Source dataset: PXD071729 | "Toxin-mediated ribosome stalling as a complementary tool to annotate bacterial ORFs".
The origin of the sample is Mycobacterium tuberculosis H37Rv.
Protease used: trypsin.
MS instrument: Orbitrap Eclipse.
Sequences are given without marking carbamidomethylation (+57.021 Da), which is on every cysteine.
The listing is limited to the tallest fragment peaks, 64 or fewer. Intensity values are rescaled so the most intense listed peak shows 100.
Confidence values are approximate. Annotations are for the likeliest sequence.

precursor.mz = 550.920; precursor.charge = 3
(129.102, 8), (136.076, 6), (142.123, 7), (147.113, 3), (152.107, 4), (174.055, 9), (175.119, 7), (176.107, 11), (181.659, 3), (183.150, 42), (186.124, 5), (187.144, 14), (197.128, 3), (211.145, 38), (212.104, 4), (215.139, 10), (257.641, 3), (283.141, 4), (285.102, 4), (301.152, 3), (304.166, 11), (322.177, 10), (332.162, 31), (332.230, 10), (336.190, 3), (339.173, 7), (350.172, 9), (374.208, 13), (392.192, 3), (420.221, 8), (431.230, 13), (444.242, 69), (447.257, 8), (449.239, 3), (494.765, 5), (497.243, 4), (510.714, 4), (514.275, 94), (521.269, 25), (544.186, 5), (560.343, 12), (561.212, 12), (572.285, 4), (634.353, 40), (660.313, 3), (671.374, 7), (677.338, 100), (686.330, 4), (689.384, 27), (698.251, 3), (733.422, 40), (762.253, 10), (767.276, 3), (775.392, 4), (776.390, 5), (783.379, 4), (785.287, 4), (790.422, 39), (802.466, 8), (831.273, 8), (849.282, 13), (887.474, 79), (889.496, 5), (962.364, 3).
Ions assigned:
147.113,y1
332.230,y3
447.257,y4
560.343,y5
689.384,y6
802.466,y7
889.496,y8
285.102,b2
544.186,b5
762.253,b6
849.282,b7
962.364,b8
129.102,y1-18
671.374,y6-18
336.190,y6-18(2+)
698.251,b6-64
785.287,b7-64
831.273,b7-18
Peptide call: HM(+15.99)GSDW(+31.99)SIEIDGKK
Probability correct: 40%
Precursor neutral mass: 1649.738 Da